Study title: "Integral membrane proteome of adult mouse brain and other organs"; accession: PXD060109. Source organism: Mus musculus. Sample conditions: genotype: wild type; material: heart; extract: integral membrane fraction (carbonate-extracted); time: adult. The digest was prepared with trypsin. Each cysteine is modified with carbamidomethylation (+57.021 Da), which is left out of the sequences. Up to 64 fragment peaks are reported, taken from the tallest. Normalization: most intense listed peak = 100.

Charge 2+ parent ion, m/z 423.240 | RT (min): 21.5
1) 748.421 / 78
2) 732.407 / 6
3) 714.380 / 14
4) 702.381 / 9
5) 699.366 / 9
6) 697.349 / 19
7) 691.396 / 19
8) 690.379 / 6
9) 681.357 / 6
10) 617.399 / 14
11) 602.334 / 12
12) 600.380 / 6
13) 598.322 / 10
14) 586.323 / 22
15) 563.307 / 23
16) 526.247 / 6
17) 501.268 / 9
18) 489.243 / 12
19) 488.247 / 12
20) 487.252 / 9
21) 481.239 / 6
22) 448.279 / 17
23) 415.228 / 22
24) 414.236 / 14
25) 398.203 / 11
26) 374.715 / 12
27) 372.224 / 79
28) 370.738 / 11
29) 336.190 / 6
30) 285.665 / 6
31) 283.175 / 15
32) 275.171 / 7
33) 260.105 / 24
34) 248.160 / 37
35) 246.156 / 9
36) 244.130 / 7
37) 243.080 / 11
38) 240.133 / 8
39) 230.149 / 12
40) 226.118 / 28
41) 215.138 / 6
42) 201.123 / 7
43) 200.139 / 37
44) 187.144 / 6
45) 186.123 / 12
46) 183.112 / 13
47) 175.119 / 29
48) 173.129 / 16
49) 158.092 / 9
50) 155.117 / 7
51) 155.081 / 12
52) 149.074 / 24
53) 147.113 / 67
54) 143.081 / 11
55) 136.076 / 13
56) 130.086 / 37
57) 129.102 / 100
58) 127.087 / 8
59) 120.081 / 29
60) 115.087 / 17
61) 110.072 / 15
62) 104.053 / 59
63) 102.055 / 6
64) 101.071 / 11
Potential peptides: {"PGKDTVTK": 0.99}
Modified residues: none
Chemical formula: C36H64N10O13
Theoretical neutral mass: 844.4654 Da
Backbone bonds with an ion: 6 of 7
Protein match: Trifunctional enzyme subunit beta, mitochondrial (Hadhb, Q99JY0)
Protein positions: 271-278
Species: Mus musculus
Stretches of unproven order: T5-V6
Fragment ions: 147.113: y1; 248.160: y2; 448.279: y4; 563.307: y5; 691.396: y6; 748.421: y7; 374.715: y7++; 155.081: b2; 283.175: b3; 398.203: b4; 598.322: b6; 699.366: b7; 129.102: y1-H2O; 130.086: y1-NH3; 230.149: y2-H2O; 481.239: b5-H2O; 681.357: b7-H2O; 127.087: a2; 414.236: precursor-H2O++